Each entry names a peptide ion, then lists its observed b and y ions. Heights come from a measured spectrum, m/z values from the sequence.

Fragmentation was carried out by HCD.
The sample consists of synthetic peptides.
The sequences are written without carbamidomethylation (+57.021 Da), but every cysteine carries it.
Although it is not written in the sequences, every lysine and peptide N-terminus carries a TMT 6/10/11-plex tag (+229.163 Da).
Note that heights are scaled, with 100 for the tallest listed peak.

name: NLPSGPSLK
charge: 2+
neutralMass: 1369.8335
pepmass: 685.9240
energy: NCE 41
MZ: [344.213, 376.276, 457.297, 457.779, 489.360, 554.350, 576.392, 641.382, 673.445, 698.403, 730.466, 817.498, 882.488, 914.551, 995.572, 1027.635]
I: [100, 28, 40, 3, 9, 2, 3, 7, 17, 8, 19, 15, 4, 52, 3, 6]
annotation: ["b1", "y1", "b2", "y7 2+", "y2", "b3", "y3", "b4", "y4", "b5", "y5", "y6", "b7", "y7", "b8", "y8"]

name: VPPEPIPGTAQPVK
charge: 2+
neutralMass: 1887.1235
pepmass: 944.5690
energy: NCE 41
MZ: [329.239, 376.276, 426.291, 475.344, 513.811, 572.397, 652.387, 700.456, 749.440, 771.493, 780.453, 862.524, 872.540, 929.562, 1026.615, 1139.699, 1236.751]
I: [61, 49, 6, 5, 11, 100, 7, 9, 1, 6, 11, 4, 4, 3, 38, 2, 4]
annotation: ["b1", "y1", "b2", "y2", "y8 2+", "y3", "b4", "y4", "b5", "y5", "y13 2+", "b6", "y6", "y7", "y8", "y9", "y10"]

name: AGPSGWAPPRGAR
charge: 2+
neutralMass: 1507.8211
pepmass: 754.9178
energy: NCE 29
MZ: [175.119, 246.156, 301.207, 303.178, 327.196, 358.229, 455.282, 459.279, 484.265, 542.314, 556.331, 599.335, 603.833, 604.818, 632.343, 653.384, 667.862, 724.421, 785.414, 856.451, 910.501, 953.504, 967.522, 1054.554, 1151.607, 1206.658, 1208.628]
I: [47, 4, 79, 27, 2, 46, 4, 2, 3, 17, 4, 29, 15, 20, 5, 33, 21, 24, 58, 100, 6, 4, 8, 5, 14, 7, 29]
annotation: ["y1", "y2", "b1", "y3", "y6 2+", "b2", "b3", "y4", "y9 2+", "b4", "y5", "b5", "b10 2+", "y12 2+", "b11 2+", "y6", "b12 2+", "y7", "b6", "b7", "y8", "b8", "y9", "y10", "y11", "b10", "y12"]

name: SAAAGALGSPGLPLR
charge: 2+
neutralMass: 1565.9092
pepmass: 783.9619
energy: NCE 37
MZ: [175.119, 288.203, 317.202, 370.227, 385.256, 388.239, 459.276, 498.340, 530.314, 555.361, 587.335, 652.414, 658.372, 739.446, 771.456, 796.468, 828.478, 909.552, 915.510, 980.589, 1037.610, 1069.584, 1108.647, 1179.684, 1182.668, 1250.722, 1392.805]
I: [79, 5, 83, 7, 48, 88, 100, 7, 58, 4, 50, 48, 84, 13, 43, 35, 33, 23, 53, 14, 48, 22, 41, 35, 17, 32, 11]
annotation: ["y1", "y2", "b1", "y7 2+", "y3", "b2", "b3", "y4", "b4", "y5", "b5", "y6", "b6", "y7", "b7", "y8", "b8", "y9", "b9", "y10", "y11", "b11", "y12", "y13", "b12", "y14", "b14"]

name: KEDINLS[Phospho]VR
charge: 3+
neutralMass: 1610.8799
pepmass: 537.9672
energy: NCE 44
MZ: [175.119, 274.187, 294.218, 358.739, 416.252, 472.794, 529.816, 586.358, 831.498]
I: [76, 15, 4, 11, 100, 11, 42, 6, 4]
annotation: ["y1", "y2", "b1 2+", "b2 2+", "b3 2+", "b4 2+", "b5 2+", "b6 2+", "b3"]

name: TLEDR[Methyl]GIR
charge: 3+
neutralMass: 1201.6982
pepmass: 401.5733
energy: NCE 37
MZ: [175.119, 258.174, 288.203, 315.688, 331.218, 345.224, 380.209, 429.748, 436.751, 458.258, 573.345, 688.371]
I: [71, 98, 8, 100, 57, 61, 5, 14, 16, 25, 31, 25]
annotation: ["y1", "y4 2+", "y2", "y5 2+", "b1", "y3", "y6 2+", "b5 2+", "y7 2+", "b6 2+", "b3", "b4"]

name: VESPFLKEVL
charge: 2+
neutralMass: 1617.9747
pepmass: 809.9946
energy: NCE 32
MZ: [231.170, 329.239, 458.281, 545.313, 630.392, 694.913, 717.471, 744.447, 789.434, 830.555, 902.518, 977.623, 1074.676, 1161.708, 1290.751]
I: [2, 37, 47, 32, 34, 94, 14, 100, 8, 7, 9, 2, 25, 22, 21]
annotation: ["y2", "b1", "b2", "b3", "b7 2+", "b8 2+", "y4", "b9 2+", "b5", "y5", "b6", "y6", "y7", "y8", "y9"]

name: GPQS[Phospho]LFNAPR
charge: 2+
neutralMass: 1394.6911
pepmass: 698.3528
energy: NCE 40
MZ: [175.119, 272.172, 287.192, 343.209, 384.244, 457.252, 512.303, 604.320, 717.404]
I: [64, 84, 100, 34, 8, 22, 41, 24, 34]
annotation: ["y1", "y2", "b1", "y3", "b2", "y4", "b3", "y5", "y6"]

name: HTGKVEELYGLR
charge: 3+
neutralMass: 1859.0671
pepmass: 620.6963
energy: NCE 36
MZ: [175.119, 367.229, 441.782, 468.277, 491.316, 508.288, 555.837, 620.359, 621.372, 668.395, 676.901, 696.906, 747.430, 750.414, 758.432, 786.943, 843.485, 879.457, 978.525]
I: [12, 3, 2, 1, 1, 2, 4, 33, 100, 1, 6, 3, 8, 2, 3, 7, 6, 2, 1]
annotation: ["y1", "b1", "b4 2+", "b2", "b5 2+", "y4", "b6 2+", "b7 2+", "y5", "y9 2+", "b8 2+", "y10 2+", "y11 2+", "y6", "b9 2+", "b10 2+", "b11 2+", "y7", "y8"]

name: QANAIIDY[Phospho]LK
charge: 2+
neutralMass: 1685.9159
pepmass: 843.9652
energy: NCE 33
MZ: [358.229, 376.276, 429.266, 489.360, 543.309, 614.346, 727.430, 732.389, 840.514, 847.416, 955.541, 960.500, 1073.584, 1144.622, 1198.571, 1258.665, 1311.655, 1329.702]
I: [87, 100, 51, 29, 49, 63, 76, 78, 44, 38, 58, 58, 22, 15, 15, 16, 17, 27]
annotation: ["b1", "y1", "b2", "y2", "b3", "b4", "b5", "y3", "b6", "y4", "b7", "y5", "y6", "y7", "b8", "y8", "b9", "y9"]

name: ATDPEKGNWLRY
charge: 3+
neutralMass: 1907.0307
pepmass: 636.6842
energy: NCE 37
MZ: [301.207, 338.182, 402.255, 451.266, 517.282, 550.821, 579.332, 583.338, 614.335, 636.353, 637.346, 647.859, 696.385, 729.393, 743.377, 753.899, 785.935, 804.423, 808.410, 1165.668, 1391.763]
I: [5, 1, 4, 1, 81, 4, 3, 7, 3, 23, 7, 1, 100, 7, 4, 2, 6, 2, 4, 1, 1]
annotation: ["b1", "y2", "b2", "y3", "b3", "b6 2+", "b7 2+", "y7 2+", "b4", "b8 2+", "y4", "y8 2+", "y9 2+", "b9 2+", "b5", "y10 2+", "b10 2+", "y11 2+", "y6", "y7", "y9"]